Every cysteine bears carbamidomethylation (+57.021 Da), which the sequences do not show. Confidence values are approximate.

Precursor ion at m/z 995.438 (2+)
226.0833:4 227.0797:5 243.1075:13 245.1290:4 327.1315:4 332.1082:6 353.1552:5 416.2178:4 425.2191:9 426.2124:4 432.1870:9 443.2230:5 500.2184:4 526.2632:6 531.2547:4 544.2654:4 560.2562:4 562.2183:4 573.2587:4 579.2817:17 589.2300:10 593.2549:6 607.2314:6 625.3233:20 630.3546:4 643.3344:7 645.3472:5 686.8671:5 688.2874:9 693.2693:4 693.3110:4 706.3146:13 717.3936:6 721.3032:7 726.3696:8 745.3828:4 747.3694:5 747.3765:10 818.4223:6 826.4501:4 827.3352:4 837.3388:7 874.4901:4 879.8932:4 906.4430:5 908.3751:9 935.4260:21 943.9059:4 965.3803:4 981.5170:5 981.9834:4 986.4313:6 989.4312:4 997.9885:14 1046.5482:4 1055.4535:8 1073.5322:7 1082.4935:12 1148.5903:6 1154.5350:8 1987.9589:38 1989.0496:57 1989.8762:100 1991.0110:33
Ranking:
1) FGADSEVMAFGMPAYGDPK (probable)
Chemical formula: C89H128N20O28S2; Calculated mass: 1988.8648 Da; Intensity explained: 37%; Bond coverage: 8 of 18; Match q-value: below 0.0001; Precursor neutral mass: 1988.861 Da
Fragment assignments: 1989.8762 (parent) | 935.4260 (y9) | 579.2817 (y5) | 706.3146 (b7) | 1082.4935 (y10) | 589.2300 (b6-H2O) | 688.2874 (b7-H2O) | 908.3751 (b9) | 1055.4535 (b10) | 837.3388 (b8) | 607.2314 (b6) | 332.1082 (internal DSE) | 986.4313 (parent-H2O²⁺) | 747.3694 (y7) | 416.2178 (y4)
Probable co-eluting peptide: NQTVTVTVTEVTSGGIEVR (2+, m/z 995.53): 243.1075 (b2) | 443.2230 (b4) | 630.3546 (y6) | 717.3936 (y7) | 1046.5482 (y10)

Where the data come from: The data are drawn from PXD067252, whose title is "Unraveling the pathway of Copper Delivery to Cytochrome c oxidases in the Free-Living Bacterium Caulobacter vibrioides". Sample source (organism): Caulobacter vibrioides NA1000. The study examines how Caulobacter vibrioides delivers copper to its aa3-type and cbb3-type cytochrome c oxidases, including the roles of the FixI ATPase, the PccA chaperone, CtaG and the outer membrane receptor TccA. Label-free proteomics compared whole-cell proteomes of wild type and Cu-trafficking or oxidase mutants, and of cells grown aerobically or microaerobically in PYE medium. Experimental condition: strain: NA1000; material: whole cells. Peptides were generated by digestion with trypsin. Instrument used: timsTOF Pro.